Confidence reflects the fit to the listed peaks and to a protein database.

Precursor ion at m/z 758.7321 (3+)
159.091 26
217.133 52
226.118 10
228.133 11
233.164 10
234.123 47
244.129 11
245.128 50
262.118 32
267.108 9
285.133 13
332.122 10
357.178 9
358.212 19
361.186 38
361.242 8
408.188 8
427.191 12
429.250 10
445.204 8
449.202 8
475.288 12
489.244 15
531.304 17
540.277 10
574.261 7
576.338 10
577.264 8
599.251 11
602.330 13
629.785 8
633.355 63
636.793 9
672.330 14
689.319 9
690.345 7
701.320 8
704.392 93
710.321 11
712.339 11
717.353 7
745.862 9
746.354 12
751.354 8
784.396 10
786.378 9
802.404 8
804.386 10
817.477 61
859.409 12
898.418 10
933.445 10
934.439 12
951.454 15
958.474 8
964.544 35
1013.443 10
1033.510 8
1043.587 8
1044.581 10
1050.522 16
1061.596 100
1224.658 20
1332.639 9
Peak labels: 361.242 -> y3 +TIK, 475.288 -> y4 +N, 576.338 -> y5 +T, 633.355 -> y6 +G, 704.392 -> y7 +A, 817.477 -> y8 +I, 964.544 -> y9 +F, 1061.596 -> y10 +P, 531.304 -> y10++, 1224.658 -> y11 +Y, 262.118 -> b2 +NF, 361.186 -> b3 +V, 489.244 -> b4 +Q, 602.330 -> b5 +I, 717.353 -> b6 +D, 804.386 -> b7 +S, 951.454 -> b8 +F, 1050.522 -> b9 +V, 1043.587 -> y10-H2O, 786.378 -> b7-H2O, 933.445 -> b8-H2O, 234.123 -> a2, 217.133 -> int(PF-CO), 228.133 -> int(VQ), 245.128 -> int(PF), 357.178 -> int(QID), 358.212 -> int(PFI), 408.188 -> int(YPF), 429.250 -> int(PFIA), 449.202 -> int(DSFV), 1044.581 -> y10-H2O M+1
Best candidate: NFVQIDSFVYPFIAGTNTIK - 99%
Modified residues: none
Molecular formula: C108H160N24O30
Calculated mass: 2273.1732 Da
Precursor mass error: +0.5 ppm
Intensity explained: 71%
Bond coverage: 16 of 19
Species: Drosophila melanogaster
Measured neutral mass: 2273.174 Da

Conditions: Material from Drosophila melanogaster was analysed. Larval hemolymph was collected; biotinylated proteins were captured on NeutrAvidin beads, trypsin-digested and desalted on SDB tips. Peptides ran on EASY-nLC 1200 with a C18 nano column and Q Exactive in data-dependent mode, with label-free quantification. Cleavage enzyme: trypsin. How were the spectra acquired? On Q Exactive, using HCD.